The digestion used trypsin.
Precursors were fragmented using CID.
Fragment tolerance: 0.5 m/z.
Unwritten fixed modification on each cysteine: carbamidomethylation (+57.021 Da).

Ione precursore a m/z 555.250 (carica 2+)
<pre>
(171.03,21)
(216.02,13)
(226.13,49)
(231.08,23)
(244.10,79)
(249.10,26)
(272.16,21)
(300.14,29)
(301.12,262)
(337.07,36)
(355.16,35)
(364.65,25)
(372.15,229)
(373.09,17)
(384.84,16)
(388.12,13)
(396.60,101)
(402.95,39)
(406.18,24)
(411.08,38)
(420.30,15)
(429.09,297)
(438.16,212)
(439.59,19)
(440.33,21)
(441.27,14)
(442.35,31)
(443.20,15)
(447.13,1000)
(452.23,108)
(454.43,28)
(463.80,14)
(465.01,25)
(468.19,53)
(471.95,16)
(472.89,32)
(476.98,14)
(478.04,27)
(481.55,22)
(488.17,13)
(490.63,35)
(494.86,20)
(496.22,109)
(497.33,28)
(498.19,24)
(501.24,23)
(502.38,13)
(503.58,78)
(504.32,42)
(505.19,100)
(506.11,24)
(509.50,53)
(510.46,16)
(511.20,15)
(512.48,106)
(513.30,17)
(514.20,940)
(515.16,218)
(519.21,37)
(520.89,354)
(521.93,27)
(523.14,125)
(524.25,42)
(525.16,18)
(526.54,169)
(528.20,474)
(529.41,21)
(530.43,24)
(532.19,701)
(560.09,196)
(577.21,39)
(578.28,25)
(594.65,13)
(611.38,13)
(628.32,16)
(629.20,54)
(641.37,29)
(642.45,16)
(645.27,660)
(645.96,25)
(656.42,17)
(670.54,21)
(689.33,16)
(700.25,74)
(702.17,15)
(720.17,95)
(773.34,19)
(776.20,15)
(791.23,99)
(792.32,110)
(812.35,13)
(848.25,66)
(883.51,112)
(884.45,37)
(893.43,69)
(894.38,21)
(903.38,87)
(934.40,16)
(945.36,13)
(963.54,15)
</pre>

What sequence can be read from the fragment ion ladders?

The precursor, m/z 555.250 with charge state 2+, has neutral mass 1108.485 Da.

Beginning at water plus a proton (19.018), read the y ions from the C-terminus:
y2 244.10: +225.08 = a gap consistent with K/Q + P
y3 301.12: +57.02 = G
y4 372.15: +71.03 = A
y5 532.19: +160.04 = C(+57.02)
y6 645.27: +113.08 = L/I
y7 792.32: +147.05 = a mass that would fit F, or M(+15.99)
y8 893.43: +101.11 = T
From the last y ion to the intact peptide (MH+): 216.06 = a gap consistent with D + T, or E + S

From these steps alone: <gap 216.06>T<gap 147.05>LCAG<gap 225.08>. Mass does not tell L from I, so L stands for either.

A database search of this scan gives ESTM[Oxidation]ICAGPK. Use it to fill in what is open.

216.06 = ES (calculated 216.075)
147.05 = M[Oxidation] (calculated 147.035)
225.08 = PK (calculated 225.148)
The peptide's calculated mass is 1108.489 Da.

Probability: 99%
Annotation:
447.13 b4-H2O or y8(2+)
532.19 y5
645.27 y6
301.12 y3
372.15 y4
438.16 y8-H2O(2+)
560.09 b5-H2O
792.32 y7
396.60 y7(2+)
791.23 b7-H2O
720.17 b6-H2O
244.10 y2
893.43 y8
848.25 b8-H2O
226.13 y2-H2O
490.63 y9(2+)
355.16 y4-NH3
300.14 b3-H2O
894.38 y8 iso1
373.09 y4 iso1